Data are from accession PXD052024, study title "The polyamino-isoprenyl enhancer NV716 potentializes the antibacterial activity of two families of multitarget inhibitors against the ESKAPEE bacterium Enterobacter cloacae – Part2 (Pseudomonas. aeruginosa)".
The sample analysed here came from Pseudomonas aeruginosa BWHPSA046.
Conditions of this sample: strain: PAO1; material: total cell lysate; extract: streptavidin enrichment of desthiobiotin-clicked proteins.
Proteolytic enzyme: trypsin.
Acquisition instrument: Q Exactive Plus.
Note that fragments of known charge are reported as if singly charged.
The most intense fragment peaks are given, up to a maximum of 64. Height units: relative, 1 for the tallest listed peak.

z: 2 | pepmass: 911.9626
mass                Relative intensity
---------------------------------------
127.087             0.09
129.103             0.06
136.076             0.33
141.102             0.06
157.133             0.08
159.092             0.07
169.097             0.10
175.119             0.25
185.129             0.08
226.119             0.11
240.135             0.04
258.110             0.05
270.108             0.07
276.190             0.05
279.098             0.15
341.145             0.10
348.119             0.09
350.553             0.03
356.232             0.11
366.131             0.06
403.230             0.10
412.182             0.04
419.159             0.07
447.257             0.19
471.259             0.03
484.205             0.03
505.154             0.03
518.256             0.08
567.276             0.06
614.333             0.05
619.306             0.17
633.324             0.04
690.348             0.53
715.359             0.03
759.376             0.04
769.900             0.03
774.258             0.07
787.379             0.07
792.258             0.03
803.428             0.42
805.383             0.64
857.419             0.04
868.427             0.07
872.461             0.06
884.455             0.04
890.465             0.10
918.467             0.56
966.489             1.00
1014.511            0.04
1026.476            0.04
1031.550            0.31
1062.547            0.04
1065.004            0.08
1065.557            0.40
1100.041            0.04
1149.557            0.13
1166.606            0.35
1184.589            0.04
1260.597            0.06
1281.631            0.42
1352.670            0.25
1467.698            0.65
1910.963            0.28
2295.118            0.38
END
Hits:
1. LAK(+43.01)DADTVYLATDLDR - fairly confident
Modified residues: carbamylation on K3; Elemental formula: C78H127N21O29; Calculated mass: 1821.9109 Da; Mass error: -0.1 ppm; Intensity explained: 54%; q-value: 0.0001; Protein match: DNA topoisomerase 1 (topA, Q9HZJ5); Location: 104-119; Organism: Pseudomonas aeruginosa; Neutral mass: 1821.911 Da; Order taken from the database: L1-A2, L14-D15
Assigned peaks:
| m/z | ion |
|---|---|
| 136.076 | immonium Y |
| 157.133 | a2 |
| 175.119 | y1 |
| 185.129 | b2 |
| 356.232 | b3 |
| 403.230 | y3 |
| 447.257 | internal VYLA |
| 471.259 | b4 |
| 518.256 | y4 |
| 619.306 | y5 |
| 690.348 | y6 |
| 803.428 | y7 |
| 966.489 | y8 |
| 1065.557 | y9 |
| 1166.606 | y10 |
| 1281.631 | y11 |
| 1352.670 | y12 |
| 1467.698 | y13 |